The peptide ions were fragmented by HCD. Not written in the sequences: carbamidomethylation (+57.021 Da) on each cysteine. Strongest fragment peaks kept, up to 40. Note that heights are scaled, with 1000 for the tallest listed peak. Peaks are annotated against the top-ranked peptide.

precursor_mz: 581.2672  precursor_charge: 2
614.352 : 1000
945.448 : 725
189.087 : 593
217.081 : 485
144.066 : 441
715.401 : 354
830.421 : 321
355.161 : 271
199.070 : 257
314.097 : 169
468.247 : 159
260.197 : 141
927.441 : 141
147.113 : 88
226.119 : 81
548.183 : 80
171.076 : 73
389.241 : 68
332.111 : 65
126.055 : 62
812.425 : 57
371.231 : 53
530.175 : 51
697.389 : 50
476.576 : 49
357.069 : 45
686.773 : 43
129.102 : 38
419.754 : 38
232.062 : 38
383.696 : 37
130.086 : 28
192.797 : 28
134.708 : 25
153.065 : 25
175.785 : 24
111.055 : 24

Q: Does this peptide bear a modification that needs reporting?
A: The answer is no.

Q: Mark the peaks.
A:
y1: 147.11
y2: 260.20
y3: 389.24
y5: 614.35
y6: 715.40
y7: 830.42
y8: 945.45
b2: 217.08
b3: 332.11
b5: 548.18
y1-H2O: 129.10
y1-NH3: 130.09
y3-H2O: 371.23
y6-H2O: 697.39
y7-H2O: 812.43
y8-H2O: 927.44
b2-H2O: 199.07
b3-H2O: 314.10
b5-H2O: 530.18
a2: 189.09
int PQ: 226.12
int PQE: 355.16
int PQEL: 468.25

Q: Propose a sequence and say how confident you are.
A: DTDDTPQELK
Posterior probability: 99%

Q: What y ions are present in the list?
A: y1, y2, y3, y5, y6, y7 and y8.

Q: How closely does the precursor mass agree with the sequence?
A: +0.1 ppm, based on a calculated m/z of 581.2671.

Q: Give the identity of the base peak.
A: For m/z 614.352, the assignment is y5: the last 5 residues (PQELK), charge 1+.